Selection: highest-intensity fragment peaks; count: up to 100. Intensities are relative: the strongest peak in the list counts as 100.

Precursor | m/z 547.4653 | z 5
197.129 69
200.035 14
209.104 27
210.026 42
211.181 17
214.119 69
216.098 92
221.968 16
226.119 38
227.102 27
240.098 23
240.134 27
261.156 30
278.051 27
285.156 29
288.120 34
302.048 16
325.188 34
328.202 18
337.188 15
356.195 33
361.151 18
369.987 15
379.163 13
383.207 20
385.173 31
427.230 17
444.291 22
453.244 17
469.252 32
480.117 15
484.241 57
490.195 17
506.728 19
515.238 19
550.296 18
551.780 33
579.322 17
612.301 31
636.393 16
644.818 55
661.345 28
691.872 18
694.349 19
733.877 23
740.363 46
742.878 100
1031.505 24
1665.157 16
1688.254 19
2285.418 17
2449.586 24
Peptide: TGEPVQQYSQMPVWAGPHRDHANK (99%)
Modifications: none; Monoisotopic mass: 2732.2878 Da; Mass error: +0.9 ppm; Matched intensity: 46%; Bond coverage: 12 of 23; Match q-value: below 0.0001; Protein: Chromosome passenger complex (CPC) protein INCENP N terminal (LtaPh_3539500, A0A640KUY9); Position in protein: 416-439; Measured neutral mass: 2732.290 Da; Residues whose order the peaks leave open: T1-E3, Y8-M11, G16-D20, H21-A22, N23-K24
Peaks accounted for:
- 226.119: internal AGP
- 261.156: y2
- 288.120: b3
- 325.188: internal PVQ
- 356.195: internal VQQ
- 361.151: internal QYS-H2O
- 379.163: internal QYS
- 383.207: internal PVW
- 385.173: b4
- 453.244: internal PVQQ
- 469.252: y4
- 484.241: b5
- 551.780: y10++
- 612.301: b6
- 644.818: y11++
- 694.349: y12++
- 733.877: y13-H2O++
- 740.363: b7
- 742.878: y13++
- 1031.505: y9

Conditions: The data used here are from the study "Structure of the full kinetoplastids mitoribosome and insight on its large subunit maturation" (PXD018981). The study's record names Leishmania tarentolae and Trypanosoma cruzi cruzi. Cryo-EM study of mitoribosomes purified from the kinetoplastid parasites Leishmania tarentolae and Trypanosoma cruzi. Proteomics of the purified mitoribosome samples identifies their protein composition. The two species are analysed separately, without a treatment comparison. Enzyme: trypsin. Instrument = Q Exactive; fragmentation = HCD.